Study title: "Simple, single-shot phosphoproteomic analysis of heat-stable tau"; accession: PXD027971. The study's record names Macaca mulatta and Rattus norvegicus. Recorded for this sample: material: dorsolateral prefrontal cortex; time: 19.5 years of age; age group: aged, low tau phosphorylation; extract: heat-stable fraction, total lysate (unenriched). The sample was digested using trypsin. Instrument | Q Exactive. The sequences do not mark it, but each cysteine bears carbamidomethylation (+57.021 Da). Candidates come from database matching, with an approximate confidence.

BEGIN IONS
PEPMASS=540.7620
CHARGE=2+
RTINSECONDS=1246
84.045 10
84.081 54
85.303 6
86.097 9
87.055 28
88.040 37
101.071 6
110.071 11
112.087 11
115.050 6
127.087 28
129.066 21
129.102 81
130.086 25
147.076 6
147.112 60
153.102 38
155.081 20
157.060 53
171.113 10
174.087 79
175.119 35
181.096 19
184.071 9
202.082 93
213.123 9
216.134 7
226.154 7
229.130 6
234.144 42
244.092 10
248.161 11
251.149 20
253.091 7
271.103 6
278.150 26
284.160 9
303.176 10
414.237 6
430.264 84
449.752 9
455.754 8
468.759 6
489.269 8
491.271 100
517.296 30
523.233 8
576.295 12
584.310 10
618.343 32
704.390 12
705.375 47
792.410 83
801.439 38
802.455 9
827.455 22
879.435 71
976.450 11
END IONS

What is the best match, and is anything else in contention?
NSSSSTSPVSK, 99%

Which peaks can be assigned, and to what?
ion	m/z
imm K-NH3	84.081
a1	87.055
y1-H2O	129.102
y1-NH3	130.086
y1	147.112
a2	174.087
b2-H2O	184.071
b2	202.082
y2-H2O	216.134
y2	234.144
b3-H2O	271.103
int. SPV	284.160
y4	430.264
y5	517.296
y6	618.343
y7	705.375
y8	792.410
y9	879.435

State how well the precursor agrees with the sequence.
From the calculated m/z, 540.7620, an error of 0.0 ppm follows.

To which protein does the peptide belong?
Adenomatous polyposis coli protein (Apc, P70478, Rattus norvegicus), residues 2238 to 2248; it is shared, with other genes numbering 2.